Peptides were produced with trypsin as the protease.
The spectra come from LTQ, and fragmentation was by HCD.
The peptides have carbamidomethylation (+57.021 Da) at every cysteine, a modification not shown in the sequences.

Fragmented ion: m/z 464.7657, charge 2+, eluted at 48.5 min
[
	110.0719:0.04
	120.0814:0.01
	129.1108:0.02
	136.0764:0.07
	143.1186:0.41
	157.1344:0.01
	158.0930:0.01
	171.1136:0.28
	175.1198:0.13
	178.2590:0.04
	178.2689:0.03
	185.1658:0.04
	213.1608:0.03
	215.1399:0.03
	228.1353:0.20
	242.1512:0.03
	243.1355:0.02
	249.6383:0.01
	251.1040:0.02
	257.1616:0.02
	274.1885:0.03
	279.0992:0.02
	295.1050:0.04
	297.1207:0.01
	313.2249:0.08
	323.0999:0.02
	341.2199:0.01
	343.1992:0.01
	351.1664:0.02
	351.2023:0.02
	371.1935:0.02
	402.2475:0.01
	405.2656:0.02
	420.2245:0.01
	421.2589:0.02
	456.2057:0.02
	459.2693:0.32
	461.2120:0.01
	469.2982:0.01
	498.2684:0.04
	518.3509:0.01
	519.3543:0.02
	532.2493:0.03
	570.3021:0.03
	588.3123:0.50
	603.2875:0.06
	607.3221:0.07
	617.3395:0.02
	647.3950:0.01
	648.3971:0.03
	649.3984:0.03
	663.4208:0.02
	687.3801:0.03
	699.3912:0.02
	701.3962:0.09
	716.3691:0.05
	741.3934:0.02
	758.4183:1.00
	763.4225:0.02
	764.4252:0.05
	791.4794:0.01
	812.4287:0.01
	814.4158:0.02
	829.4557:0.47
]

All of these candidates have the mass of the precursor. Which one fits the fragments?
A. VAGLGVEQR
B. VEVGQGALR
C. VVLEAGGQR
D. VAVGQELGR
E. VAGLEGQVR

The answer is E.

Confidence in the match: 99%
Annotated peaks:
- a2, 143.1186
- y1-NH3, 158.0930
- b2, 171.1136
- y1, 175.1198
- LE-CO internal, 215.1399
- b3, 228.1353
- AGL internal, 242.1512
- LE internal, 243.1355
- y2-NH3, 257.1616
- y2, 274.1885
- a4, 313.2249
- b4, 341.2199
- y6²⁺, 351.2023
- AGLE internal, 371.1935
- y3, 402.2475
- y4, 459.2693
- y5-H2O, 570.3021
- y5, 588.3123
- y6, 701.3962
- y7-NH3, 741.3934
- y7, 758.4183
- y8-NH3, 812.4287
- y8, 829.4557